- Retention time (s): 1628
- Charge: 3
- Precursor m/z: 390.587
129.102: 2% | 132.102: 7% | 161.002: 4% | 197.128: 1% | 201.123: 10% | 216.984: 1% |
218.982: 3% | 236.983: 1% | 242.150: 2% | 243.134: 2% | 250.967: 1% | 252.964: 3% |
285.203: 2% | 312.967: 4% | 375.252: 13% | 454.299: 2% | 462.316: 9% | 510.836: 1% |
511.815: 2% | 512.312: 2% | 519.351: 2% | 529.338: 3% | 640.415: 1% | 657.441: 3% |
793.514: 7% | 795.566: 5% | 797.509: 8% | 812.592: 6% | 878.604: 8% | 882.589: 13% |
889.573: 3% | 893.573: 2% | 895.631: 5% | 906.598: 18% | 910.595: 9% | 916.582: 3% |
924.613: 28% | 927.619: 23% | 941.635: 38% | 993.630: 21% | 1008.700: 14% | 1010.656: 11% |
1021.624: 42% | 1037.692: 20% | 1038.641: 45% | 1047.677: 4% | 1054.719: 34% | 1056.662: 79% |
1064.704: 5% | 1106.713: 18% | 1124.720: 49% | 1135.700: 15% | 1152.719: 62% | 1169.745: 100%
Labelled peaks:
- y(1) +L, 132.10
- y(4) +RLQ, 529.34
- y(5) +K, 657.44
- y(7) +RK, 941.64
- y(8) +I, 1054.72
- b(6), 797.51
- b(7) +L, 910.60
- b(8) +Q, 1038.64
- y(2)-H2O, 242.15
- y(2)-NH3, 243.13
- y(4)-NH3, 512.31
- y(5)-NH3, 640.42
- y(7)-NH3, 924.61
- y(8)-NH3, 1037.69
- y(8)-NH3++, 519.35
- b(7)-NH3, 893.57
- b(8)-NH3, 1021.62
- a(2), 201.12
- a(8), 1010.66
- precursor, 1169.75
Match: DIRKKRLQL [secure]
Mods: none
Molecular formula: C51H96N18O13
Explained intensity: 48%
Backbone bonds with an ion: 7 of 8
Protein: Centromere protein H (CENPH, Q9H3R5)
Residues: 156-164
Species: Homo sapiens
Order not shown by the fragments: R3-K4

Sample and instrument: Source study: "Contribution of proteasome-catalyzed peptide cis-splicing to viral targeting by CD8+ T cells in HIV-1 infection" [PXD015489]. Sample organism: Homo sapiens. Sample details: strain: C8166; material: T cell line cells; treatment: HIV-1 IIIB infection; extract: HLA class I-bound peptides (W6/32 immunoprecipitation). There was no protease digestion in this experiment. The mass spectrometer was Orbitrap Fusion Lumos.